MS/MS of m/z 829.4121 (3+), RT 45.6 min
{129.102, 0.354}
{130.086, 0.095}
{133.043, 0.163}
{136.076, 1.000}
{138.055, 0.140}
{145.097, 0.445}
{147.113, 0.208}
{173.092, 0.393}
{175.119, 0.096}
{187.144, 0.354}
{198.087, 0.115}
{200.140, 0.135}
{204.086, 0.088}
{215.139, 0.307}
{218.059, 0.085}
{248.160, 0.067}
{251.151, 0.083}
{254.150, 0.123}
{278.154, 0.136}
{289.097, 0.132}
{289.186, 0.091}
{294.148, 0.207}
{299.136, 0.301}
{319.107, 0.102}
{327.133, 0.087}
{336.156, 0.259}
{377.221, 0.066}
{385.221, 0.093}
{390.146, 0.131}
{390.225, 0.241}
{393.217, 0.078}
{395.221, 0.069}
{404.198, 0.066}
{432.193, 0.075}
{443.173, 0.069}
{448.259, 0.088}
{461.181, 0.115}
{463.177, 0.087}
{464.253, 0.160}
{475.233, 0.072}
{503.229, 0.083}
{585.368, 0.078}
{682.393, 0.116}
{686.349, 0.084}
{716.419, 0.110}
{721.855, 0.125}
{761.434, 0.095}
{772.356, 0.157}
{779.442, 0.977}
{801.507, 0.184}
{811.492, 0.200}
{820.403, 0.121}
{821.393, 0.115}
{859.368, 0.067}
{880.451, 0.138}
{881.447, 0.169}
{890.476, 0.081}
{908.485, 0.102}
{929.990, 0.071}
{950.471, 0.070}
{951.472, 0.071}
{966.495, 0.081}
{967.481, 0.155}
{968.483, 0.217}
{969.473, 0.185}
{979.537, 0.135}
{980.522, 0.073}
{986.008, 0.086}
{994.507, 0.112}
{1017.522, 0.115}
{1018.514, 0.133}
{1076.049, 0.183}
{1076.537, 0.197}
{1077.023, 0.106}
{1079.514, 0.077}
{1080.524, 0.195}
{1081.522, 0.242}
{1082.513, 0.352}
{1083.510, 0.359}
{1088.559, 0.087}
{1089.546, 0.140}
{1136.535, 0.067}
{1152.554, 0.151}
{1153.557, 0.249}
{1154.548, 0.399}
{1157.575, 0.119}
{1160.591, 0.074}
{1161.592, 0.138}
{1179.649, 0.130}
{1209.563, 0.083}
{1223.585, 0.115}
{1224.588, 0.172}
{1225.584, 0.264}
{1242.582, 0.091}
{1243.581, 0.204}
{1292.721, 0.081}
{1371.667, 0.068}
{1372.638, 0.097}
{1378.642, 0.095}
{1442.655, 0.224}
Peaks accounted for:
  147.113 y1
  248.160 y2
  385.221 y3
  682.393 y6
  779.442 y7
  390.225 y7²⁺
  908.485 y8
  1179.649 y11
  1292.721 y12
  929.990 y17²⁺
  994.507 y18²⁺
  1076.049 y19²⁺
  1157.575 y20²⁺
  173.092 b2
  336.156 b3
  129.102 y1-H2O
  130.086 y1-NH3
  761.434 y7-H2O
  890.476 y8-H2O
  986.008 y18-NH3²⁺
  145.097 a2
  136.076 Imm-Y
Likeliest peptide: TAYYEDADHKLSLAQ[Deamidated]PPSLHTK
Confidence: 99%
PTMs: deamidation on Q15
Error: +0.8 ppm
Bond coverage: 12 of 21
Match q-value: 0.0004
From protein: Alpha-2-macroglobulin (LOC127362165, A0A8P4G730)
Residues: 446-467
Protein's organism: Dicentrarchus labrax

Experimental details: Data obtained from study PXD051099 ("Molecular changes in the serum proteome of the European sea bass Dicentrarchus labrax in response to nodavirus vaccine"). Species sampled: Dicentrarchus labrax. Sample details: material: blood serum. Digested with trypsin. The experiment used Orbitrap Exploris 480 as its mass spectrometer.